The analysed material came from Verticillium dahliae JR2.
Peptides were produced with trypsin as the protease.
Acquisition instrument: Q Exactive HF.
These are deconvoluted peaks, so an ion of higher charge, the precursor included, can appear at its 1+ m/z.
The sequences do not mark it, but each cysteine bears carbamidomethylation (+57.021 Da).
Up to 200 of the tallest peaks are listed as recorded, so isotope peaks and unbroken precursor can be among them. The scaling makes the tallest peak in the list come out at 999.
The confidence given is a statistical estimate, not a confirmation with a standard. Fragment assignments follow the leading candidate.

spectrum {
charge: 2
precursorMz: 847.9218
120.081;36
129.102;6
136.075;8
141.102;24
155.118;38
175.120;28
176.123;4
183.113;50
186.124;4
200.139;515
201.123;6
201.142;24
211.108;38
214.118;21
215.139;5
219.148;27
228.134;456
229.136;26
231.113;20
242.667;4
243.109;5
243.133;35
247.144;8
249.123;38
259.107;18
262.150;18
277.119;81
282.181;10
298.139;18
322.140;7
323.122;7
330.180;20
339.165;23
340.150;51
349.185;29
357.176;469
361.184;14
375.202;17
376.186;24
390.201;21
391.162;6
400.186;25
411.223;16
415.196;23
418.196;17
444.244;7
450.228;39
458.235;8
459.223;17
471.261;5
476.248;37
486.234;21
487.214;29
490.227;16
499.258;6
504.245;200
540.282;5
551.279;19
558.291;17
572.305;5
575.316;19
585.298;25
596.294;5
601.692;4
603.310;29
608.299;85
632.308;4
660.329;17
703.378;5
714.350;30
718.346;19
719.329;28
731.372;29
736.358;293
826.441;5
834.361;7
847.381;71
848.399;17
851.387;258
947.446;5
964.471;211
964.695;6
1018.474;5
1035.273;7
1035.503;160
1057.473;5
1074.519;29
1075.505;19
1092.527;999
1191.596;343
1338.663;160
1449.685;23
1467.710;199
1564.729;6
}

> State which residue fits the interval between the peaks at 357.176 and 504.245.
Gap: 147.069 | Match: phenylalanine (F) | Residue mass: 147.068

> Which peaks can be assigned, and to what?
{"1092.53": "y11", "200.14": "a2", "357.18": "b3", "228.13": "b2", "1191.60": "y12", "736.36": "y7", "851.39": "y8", "964.47": "y9", "504.25": "b4", "1467.71": "y14", "1338.66": "y13", "1035.50": "y10", "608.30": "y6", "277.12": "int(EF)", "340.15": "b3-NH3", "450.23": "y4", "211.11": "b2-NH3", "249.12": "int(EF-CO)", "476.25": "a4", "120.08": "immonium F", "243.13": "int(IE)", "714.35": "b7-NH3", "487.21": "b4-NH3", "1074.52": "y11-H2O", "349.19": "y3", "603.31": "b5", "731.37": "b7", "175.12": "y1", "719.33": "y7-NH3", "219.15": "int(FV-CO)", "229.14": "b2 M+1", "585.30": "b5-H2O", "201.14": "a2 M+1", "376.19": "int(EFV)", "1449.69": "y14-H2O", "339.17": "b3-H2O", "390.20": "int(IEF)", "486.23": "b4-H2O", "575.32": "a5", "718.35": "y7-H2O", "551.28": "y5", "1075.51": "y11-NH3", "262.15": "y2", "259.11": "int(EF-H2O)", "660.33": "b6", "375.20": "int(FVGA)", "247.14": "int(FV)", "834.36": "y8-NH3", "947.45": "y9-NH3", "215.14": "int(IE-CO)", "826.44": "b8-H2O", "1018.47": "y10-NH3", "703.38": "a7", "176.12": "y1 M+1"}

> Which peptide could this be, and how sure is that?
NIEFVGAIDQGTTSSR
Confidence: confident
Also possible: none found

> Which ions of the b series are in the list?
b2, b3, b4, b5, b6 and b7.

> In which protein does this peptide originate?
glycerol kinase (BJF96_g3892, A0A2J8C735), residues 4 to 19.

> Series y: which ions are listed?
y1, y2, y3, y4, y5, y6, y7, y8, y9, y10, y11, y12, y13 and y14.

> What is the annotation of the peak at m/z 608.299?
m/z 608.299 is assigned as y6, that is, the last 6 residues (GTTSSR), charge 1+.